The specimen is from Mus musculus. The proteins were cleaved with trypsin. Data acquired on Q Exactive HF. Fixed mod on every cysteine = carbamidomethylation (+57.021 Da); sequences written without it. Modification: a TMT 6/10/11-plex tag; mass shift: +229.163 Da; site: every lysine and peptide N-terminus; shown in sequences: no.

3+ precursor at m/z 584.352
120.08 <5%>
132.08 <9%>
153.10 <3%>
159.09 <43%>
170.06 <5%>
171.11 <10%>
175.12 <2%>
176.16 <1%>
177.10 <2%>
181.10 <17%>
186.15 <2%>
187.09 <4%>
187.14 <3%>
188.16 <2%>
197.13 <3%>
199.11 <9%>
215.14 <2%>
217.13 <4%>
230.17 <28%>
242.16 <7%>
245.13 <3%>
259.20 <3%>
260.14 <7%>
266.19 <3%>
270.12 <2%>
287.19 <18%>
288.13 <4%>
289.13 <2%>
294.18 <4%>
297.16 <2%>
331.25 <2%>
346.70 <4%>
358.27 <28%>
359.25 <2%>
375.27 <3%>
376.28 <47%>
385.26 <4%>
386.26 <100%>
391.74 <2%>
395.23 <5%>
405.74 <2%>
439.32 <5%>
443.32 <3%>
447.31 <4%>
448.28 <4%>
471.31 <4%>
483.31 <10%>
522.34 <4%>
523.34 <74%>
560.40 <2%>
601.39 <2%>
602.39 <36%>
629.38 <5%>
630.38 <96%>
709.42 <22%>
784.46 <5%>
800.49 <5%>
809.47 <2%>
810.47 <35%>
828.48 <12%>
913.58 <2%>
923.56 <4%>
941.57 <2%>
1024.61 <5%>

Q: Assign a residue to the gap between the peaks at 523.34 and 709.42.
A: The gap is 186.08, which matches tryptophan (W), residue mass 186.08.

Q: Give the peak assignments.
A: 120.08 -> immonium F | 159.09 -> immonium W | 171.11 -> int PT-CO | 181.10 -> int PT-H2O | 187.14 -> int TL-CO | 197.13 -> int VP | 199.11 -> int PT | 215.14 -> int TL | 217.13 -> int PF-CO | 230.17 -> whole tag | 245.13 -> int PF | 259.20 -> a1+ | 260.14 -> int TW-CO | 270.12 -> int TW-H2O | 287.19 -> b1+ | 288.13 -> int TW | 346.70 -> y3-NH3++ | 358.27 -> a2+ | 359.25 -> y1-NH3+ | 376.28 -> y1+ | 386.26 -> b2+ | 405.74 -> y4++ | 483.31 -> b3+ | 523.34 -> y2+ | 602.39 -> a4+ | 630.38 -> b4+ | 709.42 -> y3+ | 800.49 -> a6+ | 810.47 -> y4+ | 828.48 -> b6+ | 913.58 -> a7+ | 923.56 -> y5+ | 941.57 -> b7+ | 1024.61 -> y6+

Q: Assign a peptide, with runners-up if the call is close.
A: GVPFPTLTWFK - 0.99

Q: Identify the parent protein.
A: Titin (Ttn, A2ASS6), residues 17931 to 17941.

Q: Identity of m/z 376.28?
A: The peak at m/z 376.28 is y1+: the last residue (K), charge 1+.

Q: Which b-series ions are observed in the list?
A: b1, b2, b3, b4, b6 and b7.